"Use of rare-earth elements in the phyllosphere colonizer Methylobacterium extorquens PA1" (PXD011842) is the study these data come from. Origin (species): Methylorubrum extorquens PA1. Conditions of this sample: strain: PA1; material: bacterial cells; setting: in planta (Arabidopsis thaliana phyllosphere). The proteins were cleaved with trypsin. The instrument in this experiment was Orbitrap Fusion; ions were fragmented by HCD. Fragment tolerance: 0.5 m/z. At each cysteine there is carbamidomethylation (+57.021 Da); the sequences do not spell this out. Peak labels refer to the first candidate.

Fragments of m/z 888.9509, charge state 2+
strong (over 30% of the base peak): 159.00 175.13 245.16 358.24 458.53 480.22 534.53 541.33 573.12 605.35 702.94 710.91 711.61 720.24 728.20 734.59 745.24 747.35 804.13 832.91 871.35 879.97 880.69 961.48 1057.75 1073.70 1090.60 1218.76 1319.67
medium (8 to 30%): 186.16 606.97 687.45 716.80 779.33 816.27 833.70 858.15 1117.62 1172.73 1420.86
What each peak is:
159.00: W immonium
175.13: y1
458.53: b4
534.53: y4
541.33: b5-H2O
605.35: y5
687.45: b6
710.91: y12++
720.24: y6
804.13: y13++
816.27: b7
879.97: prec-H2O++
961.48: y8
1057.75: b9
1090.60: y9
1172.73: b10
1218.76: y10
1319.67: y11
1420.86: y12
Best hit: LGWTTQEKLDAMVER 99%
Elemental formula: C77H125N21O25S | Monoisotopic mass: 1775.8876 Da | Precursor error: -0.2 ppm | Species: Methylorubrum extorquens | Residues whose order the peaks leave open: L1-G2, K8-L9, M12-E14